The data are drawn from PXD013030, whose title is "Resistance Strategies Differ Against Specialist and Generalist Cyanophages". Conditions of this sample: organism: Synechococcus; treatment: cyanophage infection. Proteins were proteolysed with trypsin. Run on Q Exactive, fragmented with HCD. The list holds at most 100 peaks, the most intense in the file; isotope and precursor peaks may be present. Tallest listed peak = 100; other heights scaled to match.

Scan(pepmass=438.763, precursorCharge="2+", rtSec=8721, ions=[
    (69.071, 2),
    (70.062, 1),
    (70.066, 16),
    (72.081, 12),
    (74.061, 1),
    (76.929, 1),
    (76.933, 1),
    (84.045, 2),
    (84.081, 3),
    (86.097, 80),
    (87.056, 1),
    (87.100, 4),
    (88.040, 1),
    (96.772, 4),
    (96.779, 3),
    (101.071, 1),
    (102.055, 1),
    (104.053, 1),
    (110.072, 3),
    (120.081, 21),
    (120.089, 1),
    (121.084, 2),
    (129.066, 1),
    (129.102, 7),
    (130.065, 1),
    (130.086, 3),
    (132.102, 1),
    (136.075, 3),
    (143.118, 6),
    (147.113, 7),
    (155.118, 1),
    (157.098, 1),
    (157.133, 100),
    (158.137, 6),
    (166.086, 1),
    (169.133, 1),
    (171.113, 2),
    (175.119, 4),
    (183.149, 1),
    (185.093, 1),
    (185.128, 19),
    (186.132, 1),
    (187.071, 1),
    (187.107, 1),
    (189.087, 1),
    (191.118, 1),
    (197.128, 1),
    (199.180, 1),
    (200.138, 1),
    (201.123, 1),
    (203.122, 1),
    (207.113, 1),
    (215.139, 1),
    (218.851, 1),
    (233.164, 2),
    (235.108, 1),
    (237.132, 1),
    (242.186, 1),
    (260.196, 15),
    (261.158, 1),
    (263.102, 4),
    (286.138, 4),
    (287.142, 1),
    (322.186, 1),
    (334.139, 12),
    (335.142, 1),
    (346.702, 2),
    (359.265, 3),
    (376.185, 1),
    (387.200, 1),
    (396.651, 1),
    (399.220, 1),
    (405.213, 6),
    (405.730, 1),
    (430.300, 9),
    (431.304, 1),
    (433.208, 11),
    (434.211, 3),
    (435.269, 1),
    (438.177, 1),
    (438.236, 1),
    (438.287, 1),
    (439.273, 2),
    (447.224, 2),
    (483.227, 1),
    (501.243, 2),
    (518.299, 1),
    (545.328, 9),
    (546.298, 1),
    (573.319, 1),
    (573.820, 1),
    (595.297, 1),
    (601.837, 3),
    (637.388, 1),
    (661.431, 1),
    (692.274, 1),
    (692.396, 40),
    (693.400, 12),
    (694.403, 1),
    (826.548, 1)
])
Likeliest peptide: AIFDAVIK - high, 99%
Modifications: none | Molecular formula: C42H69N9O11 | Explained intensity: 82% | Backbone bonds with an ion: 6 of 7
Assigned peaks:
m/z 157.133: a2+
m/z 86.097: immonium L/I
m/z 692.396: y6+
m/z 120.081: immonium F
m/z 185.128: b2+
m/z 260.196: y2+
m/z 72.081: immonium V
m/z 334.139: internal-FDA
m/z 693.400: y6+ iso1
m/z 433.208: internal-FDAV
m/z 430.300: y4+
m/z 545.328: y5+
m/z 129.102: y1-H2O+
m/z 147.113: y1+
m/z 158.137: a2+ iso1
m/z 143.118: internal-AV-CO
m/z 87.100: immonium L/I iso1
m/z 263.102: internal-FD
m/z 286.138: internal-DAV
m/z 84.081: immonium K-NH3
m/z 434.211: internal-FDAV iso1
m/z 359.265: y3+
m/z 130.086: y1-NH3+
m/z 233.164: internal-IF-CO
m/z 447.224: b4+
m/z 346.702: y6++
m/z 121.084: immonium F iso1
m/z 171.113: internal-AV
m/z 431.304: y4+ iso1
m/z 235.108: internal-FD-CO
m/z 242.186: y2-H2O+
m/z 694.403: y6+ iso2
m/z 88.040: immonium D
m/z 376.185: internal-IFD
m/z 187.071: internal-DA
m/z 335.142: internal-FDA iso1
m/z 186.132: b2+ iso1
m/z 399.220: internal-DAVI
m/z 261.158: internal-IF
m/z 287.142: internal-DAV iso1